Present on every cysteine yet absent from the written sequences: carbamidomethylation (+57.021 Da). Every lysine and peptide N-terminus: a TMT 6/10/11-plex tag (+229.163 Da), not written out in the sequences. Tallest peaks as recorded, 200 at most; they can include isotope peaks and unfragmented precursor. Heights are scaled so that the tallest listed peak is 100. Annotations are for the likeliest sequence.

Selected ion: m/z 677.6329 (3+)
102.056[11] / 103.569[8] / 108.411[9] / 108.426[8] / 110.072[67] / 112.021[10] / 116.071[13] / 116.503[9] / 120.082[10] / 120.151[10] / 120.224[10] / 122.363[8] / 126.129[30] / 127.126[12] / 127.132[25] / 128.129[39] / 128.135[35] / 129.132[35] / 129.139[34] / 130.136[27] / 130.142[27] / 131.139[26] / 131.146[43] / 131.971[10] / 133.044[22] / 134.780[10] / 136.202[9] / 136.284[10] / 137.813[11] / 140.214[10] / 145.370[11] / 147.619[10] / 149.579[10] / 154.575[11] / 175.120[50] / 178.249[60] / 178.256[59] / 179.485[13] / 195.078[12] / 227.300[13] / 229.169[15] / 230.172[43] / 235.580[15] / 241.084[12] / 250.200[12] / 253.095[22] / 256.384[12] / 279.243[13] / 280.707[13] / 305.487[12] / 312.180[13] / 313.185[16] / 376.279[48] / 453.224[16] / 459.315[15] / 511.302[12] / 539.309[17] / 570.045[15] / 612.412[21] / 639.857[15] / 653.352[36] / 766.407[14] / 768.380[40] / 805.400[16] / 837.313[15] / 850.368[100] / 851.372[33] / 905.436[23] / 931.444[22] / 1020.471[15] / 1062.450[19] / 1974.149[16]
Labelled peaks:
ion	m/z
imm. H	110.07
imm. F	120.08
reporter ion	126.13
reporter ion	127.13
reporter ion	127.13
reporter ion	128.13
reporter ion	128.14
reporter ion	129.13
reporter ion	129.14
reporter ion	130.14
reporter ion	130.14
reporter ion	131.14
reporter ion	131.15
imm. C(cam)	133.04
y1	175.12
whole tag	230.17
y2	312.18
y8^2	453.22
y5	539.31
y6	653.35
y7	768.38
b5-CH4SO	850.37
b5-CH4SO+i	851.37
y8	905.44
y9	1020.47
b7-CH4SO	1062.45
Best candidate: M(ox)DFCDPDHDNGAVHR (confident, 98%)
Elemental formula: C80[13C]4H124N25[15N]O29S2 | Theoretical neutral mass: 2029.8573 Da | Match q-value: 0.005 | From protein: Ferrous iron transport protein B (Dhaf_0292, B8G0U1) | Location: 283-297 | Taxon: Desulfitobacterium hafniense | Order taken from the database: M1-P6, G11-V13

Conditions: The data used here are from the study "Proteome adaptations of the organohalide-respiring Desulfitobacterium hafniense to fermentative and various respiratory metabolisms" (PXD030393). The sample originates from Desulfitobacterium hafniense DCB-2. Sample details: strain: DCB-2; material: cells; extract: OFF-Gel peptide fraction; fraction: 02. The protease used was trypsin. Recorded with HCD fragmentation (instrument: Orbitrap Fusion Lumos).